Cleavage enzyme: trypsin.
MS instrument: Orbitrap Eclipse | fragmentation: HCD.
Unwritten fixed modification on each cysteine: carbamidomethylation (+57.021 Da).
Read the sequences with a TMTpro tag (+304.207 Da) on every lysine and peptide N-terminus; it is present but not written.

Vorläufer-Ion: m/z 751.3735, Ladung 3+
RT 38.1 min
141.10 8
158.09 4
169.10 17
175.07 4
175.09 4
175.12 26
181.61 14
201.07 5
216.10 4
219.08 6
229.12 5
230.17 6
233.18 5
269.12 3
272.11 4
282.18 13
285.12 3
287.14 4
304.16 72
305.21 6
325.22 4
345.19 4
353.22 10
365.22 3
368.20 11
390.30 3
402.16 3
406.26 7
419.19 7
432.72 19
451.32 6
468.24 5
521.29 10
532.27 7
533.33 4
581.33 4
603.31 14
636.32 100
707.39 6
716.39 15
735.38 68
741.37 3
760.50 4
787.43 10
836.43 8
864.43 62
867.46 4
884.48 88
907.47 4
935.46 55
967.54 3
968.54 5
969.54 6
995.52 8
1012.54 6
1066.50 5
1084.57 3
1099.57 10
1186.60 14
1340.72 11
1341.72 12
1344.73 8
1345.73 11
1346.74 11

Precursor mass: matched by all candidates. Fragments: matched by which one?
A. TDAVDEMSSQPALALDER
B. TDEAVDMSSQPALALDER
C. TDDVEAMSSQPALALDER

Selected: C, TDDVEAMSSQPALALDER. The b and y ion matches total 15 for A, 15 for B and 18 for C.

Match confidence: very strong, 99%
Marked peaks: {"int(PA-CO)": 141.10, "y1-NH3": 158.09, "int(PA)": 169.10, "int(SS)": 175.07, "y1": 175.12, "int(MS-H2O)": 201.07, "int(SQ)": 216.10, "int(MS)": 219.08, "int(VE)": 229.12, "int(PAL)": 282.18, "y2-NH3": 287.14, "y2": 304.16, "tag ion": 305.21, "int(PALA)": 353.22, "y3-NH3": 402.16, "b1": 406.26, "y3": 419.19, "b2": 521.29, "y4": 532.27, "int(PALALD)": 581.33, "y5": 603.31, "b3": 636.32, "a4": 707.39, "y6": 716.39, "b4": 735.38, "y7": 787.43, "a5": 836.43, "b5": 864.43, "y8-NH3": 867.46, "y8": 884.48, "a6": 907.47, "b6": 935.46, "y9-NH3": 995.52, "y9": 1012.54, "b7": 1066.50, "y10": 1099.57, "y11": 1186.60}